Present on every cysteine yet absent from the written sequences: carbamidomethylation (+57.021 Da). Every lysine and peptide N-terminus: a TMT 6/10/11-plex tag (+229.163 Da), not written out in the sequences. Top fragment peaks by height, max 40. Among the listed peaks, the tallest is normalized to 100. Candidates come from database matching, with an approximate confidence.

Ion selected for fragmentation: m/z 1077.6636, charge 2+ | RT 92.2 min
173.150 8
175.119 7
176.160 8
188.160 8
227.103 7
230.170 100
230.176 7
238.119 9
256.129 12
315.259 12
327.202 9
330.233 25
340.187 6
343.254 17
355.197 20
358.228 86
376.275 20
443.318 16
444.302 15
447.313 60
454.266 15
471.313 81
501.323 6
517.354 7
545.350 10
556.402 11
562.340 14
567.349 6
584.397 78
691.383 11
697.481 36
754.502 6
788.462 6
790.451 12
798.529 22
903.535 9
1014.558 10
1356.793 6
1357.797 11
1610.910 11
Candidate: QLLLTPSAVVIVEDAK
Estimated probability: 0.99
Elemental formula: C93[13C]8H174N20[15N]2O28; Theoretical neutral mass: 2153.3077 Da; Precursor error: +2.3 ppm; Protein: Unconventional myosin-Ic (Myo1c, Q9WTI7); Location: 939-954; Species: Mus musculus; Measured neutral mass: 2153.313 Da; Stretches of unproven order: P6-V10
Peak assignments: y1+ 376.275, y2+ 447.313, y3+ 562.340, y4+ 691.383, y5+ 790.451, y6+ 903.535, y11+ 1356.793, b1+ 358.228, b2+ 471.313, b3+ 584.397, b4+ 697.481, b5+ 798.529, a1+ 330.233, a2+ 443.318, a3+ 556.402, int. PSA-H2O 238.119, int. PSA 256.129, int. PSAV 355.197, int. PSAVV 454.266, int. PSAVVI 567.349, cleaved tag 230.170

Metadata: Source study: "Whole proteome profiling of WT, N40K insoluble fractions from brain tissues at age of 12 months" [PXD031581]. This sample is of Mus musculus origin. Sample details: run type: fraction series; material: hippocampus; time: 12 months of age; extract: RIPA-insoluble fraction (8 M urea, 2% SDS); tmt mix: wild type and N40K transgenic; fraction: 25. Digestion: trypsin. Spectra from Q Exactive HF, fragmentation method HCD.